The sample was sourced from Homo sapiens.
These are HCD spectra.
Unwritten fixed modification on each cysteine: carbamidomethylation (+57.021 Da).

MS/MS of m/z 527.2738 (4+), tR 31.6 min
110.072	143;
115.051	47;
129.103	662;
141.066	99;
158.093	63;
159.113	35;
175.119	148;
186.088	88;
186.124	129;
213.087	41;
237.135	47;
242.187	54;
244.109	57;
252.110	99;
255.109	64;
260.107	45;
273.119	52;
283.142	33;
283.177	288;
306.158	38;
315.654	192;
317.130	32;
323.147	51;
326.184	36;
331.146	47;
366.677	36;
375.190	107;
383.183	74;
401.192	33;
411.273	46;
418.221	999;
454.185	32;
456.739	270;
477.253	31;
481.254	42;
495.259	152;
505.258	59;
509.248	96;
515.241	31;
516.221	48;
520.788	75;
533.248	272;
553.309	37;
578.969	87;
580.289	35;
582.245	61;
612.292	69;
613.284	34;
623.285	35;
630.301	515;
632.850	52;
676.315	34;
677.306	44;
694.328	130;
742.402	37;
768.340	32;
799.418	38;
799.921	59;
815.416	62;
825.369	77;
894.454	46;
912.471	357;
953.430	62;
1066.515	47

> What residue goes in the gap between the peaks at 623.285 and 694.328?
They sit 71.043 apart, and that matches alanine (A) (residue mass 71.037).

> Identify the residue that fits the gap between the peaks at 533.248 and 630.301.
Between the peaks lies a gap of 97.053, matching proline (P), for which the residue mass is 97.053.

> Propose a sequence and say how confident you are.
{"GGASVHNAMQLKPGKPN[+0.9840]GWR": 0.99}

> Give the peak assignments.
- immonium H, 110.072
- b2, 115.051
- a3, 158.093
- y1, 175.119
- b3, 186.088
- int(GK), 186.124
- int(PN[+0.9840]), 213.087
- int(VH), 237.135
- int(LK), 242.187
- int(GW), 244.109
- int(HN), 252.110
- b4-H2O, 255.109
- int(MQ), 260.107
- b4, 273.119
- int(KPG), 283.177
- y5^2, 315.654
- int(NAM), 317.130
- int(HNA), 323.147
- int(AMQ), 331.146
- y3-NH3, 401.192
- int(KPGK), 411.273
- y3, 418.221
- int(HNAM), 454.185
- y8^2, 456.739
- a6, 481.254
- int(PGKPN[+0.9840]), 495.259
- b6, 509.248
- y4-H2O, 515.241
- y4-NH3, 516.221
- y9^2, 520.788
- y4, 533.248
- y15^3, 578.969
- b7, 623.285
- y5, 630.301
- y11-NH3^2, 632.850
- b8-H2O, 676.315
- b8-NH3, 677.306
- b8, 694.328
- y13^2, 742.402
- y14^2, 799.418
- y14^2+i, 799.921
- y7, 815.416
- b9, 825.369
- y8, 912.471
- b10, 953.430
- b11, 1066.515

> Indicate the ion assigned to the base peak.
What appears at m/z 418.221 is y3, namely the last 3 residues (GWR), charge 1+.